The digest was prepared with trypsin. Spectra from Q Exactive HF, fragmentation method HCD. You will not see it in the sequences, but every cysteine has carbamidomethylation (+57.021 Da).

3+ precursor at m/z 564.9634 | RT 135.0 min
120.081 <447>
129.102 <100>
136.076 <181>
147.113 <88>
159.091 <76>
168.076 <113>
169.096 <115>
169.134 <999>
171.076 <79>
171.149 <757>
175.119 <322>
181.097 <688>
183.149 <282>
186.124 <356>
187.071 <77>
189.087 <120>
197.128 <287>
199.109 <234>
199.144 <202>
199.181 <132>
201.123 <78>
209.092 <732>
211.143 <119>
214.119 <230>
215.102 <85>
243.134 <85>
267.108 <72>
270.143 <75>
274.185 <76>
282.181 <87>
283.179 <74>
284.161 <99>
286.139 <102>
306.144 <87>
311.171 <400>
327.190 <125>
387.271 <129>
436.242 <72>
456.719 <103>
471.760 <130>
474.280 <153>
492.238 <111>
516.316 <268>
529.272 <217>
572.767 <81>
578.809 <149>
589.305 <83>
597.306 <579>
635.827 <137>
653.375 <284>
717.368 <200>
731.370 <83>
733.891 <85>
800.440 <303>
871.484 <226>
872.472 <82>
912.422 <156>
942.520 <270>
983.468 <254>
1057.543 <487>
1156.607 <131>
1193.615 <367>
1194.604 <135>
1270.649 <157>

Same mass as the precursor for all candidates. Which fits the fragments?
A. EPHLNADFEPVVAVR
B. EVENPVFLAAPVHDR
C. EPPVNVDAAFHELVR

Best fit: C
The b and y ions that match come to 3 for A, 1 for B and 18 for C.

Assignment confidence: very high
Peak identities:
b2-H2O	209.092
y9	1057.543
imm F	120.081
internal-PVN	311.171
y1	175.119
y6	800.440
y5	653.375
y8	942.520
y4	516.316
a2	199.109
y7	871.484
y9(2+)	529.272
y11	1270.649
y10(2+)	578.809
y11(2+)	635.827
y10	1156.607
y8(2+)	471.760
y3	387.271
y5(2+)	327.190
internal-VDA	286.139
b3-H2O	306.144
y13(2+)	733.891
y2	274.185
y7(2+)	436.242